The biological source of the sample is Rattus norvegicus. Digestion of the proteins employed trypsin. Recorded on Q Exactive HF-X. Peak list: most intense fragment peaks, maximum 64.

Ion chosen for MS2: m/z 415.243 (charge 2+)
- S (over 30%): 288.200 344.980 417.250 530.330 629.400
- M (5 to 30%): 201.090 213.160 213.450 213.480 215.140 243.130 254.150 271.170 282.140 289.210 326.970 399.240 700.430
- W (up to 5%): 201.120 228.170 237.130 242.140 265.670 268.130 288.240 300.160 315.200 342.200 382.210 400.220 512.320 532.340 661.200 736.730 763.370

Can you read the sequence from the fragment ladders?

Precursor m/z 415.243, charge 2+, neutral mass 828.471 Da.

y ladder, read from the C-terminal end, beginning with water plus a proton (19.018):
y2 288.200: +269.182 = a gap that could be L/I + R
y3 417.250: +129.050 = E
y4 530.330: +113.080 = L/I
y5 629.400: +99.070 = V
y6 700.430: +71.030 = A
From the final y ion to the whole peptide (MH+): 129.05 = E

b series, N-terminal residue first, counted from a proton (1.007):
b2 201.090: +200.083 = a gap that could be A + E
b3 300.160: +99.070 = V

So far the sequence reads EAVLE[gap 269.182], with masses in place of the unread parts. Mass does not tell L from I, so L stands for either.

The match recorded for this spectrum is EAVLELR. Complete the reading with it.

The gap of 269.182 is LR, calculated 269.185.
Whole peptide: calculated 828.471 Da, measured 828.471.

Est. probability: 0.98
Peak annotations: y2 288.20 | y3 417.25 | y4 530.33 | y4^2 265.67 | y5 629.40 | y5^2 315.20 | y6 700.43 | b2 201.09 | b3 300.16 | y3-H2O 399.24 | y3-NH3 400.22 | y4-H2O 512.32 | b3-H2O 282.14 | internal VL 213.16